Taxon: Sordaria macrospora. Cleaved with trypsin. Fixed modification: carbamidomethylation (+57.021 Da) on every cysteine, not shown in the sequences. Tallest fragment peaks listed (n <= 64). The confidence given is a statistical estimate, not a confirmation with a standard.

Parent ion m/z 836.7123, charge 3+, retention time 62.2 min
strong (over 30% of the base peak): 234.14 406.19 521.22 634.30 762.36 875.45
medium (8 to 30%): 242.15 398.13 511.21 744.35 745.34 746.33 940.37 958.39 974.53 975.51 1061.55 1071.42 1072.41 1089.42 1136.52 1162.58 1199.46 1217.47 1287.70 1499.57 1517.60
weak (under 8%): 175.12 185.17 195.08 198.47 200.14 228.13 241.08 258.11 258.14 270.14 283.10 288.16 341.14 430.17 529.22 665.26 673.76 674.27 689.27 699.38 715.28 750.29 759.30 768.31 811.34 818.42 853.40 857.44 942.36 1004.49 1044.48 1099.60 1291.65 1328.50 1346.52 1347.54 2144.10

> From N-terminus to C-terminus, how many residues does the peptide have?
The peptide has 22 residues.

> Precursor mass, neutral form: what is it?
Using (m/z − 1.00728) × 3, the mass is 2507.115 Da.

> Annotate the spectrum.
[(234.14, "y2"), (406.19, "y4"), (521.22, "y5"), (634.30, "y6"), (762.36, "y7"), (875.45, "y8"), (974.53, "y9"), (1061.55, "y10"), (1162.58, "y11"), (1291.65, "y12"), (529.22, "b5"), (958.39, "b8"), (1089.42, "b9"), (1217.47, "b10"), (1346.52, "b11"), (673.76, "b11++"), (744.35, "y7-H2O"), (745.34, "y7-NH3"), (857.44, "y8-H2O"), (283.10, "b3-H2O"), (398.13, "b4-H2O"), (511.21, "b5-H2O"), (674.27, "b6-H2O"), (811.34, "b7-H2O"), (940.37, "b8-H2O"), (1071.42, "b9-H2O"), (1072.41, "b9-NH3"), (1199.46, "b10-H2O"), (1328.50, "b11-H2O"), (665.26, "b11-NH3++"), (715.28, "b12-H2O++"), (1517.60, "b13-NH3"), (759.30, "b13-NH3++"), (242.15, "internal IQ"), (258.11, "internal QE"), (270.14, "internal TSV-H2O"), (288.16, "internal TSV"), (430.17, "internal YHE")]

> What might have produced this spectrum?
- EGNDLYHEMQETSVIQLDGDSK | 99%

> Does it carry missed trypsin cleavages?
None were missed.

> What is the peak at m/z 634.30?
That peak, m/z 634.30, is y6: the last 6 residues (LDGDSK), charge 1+.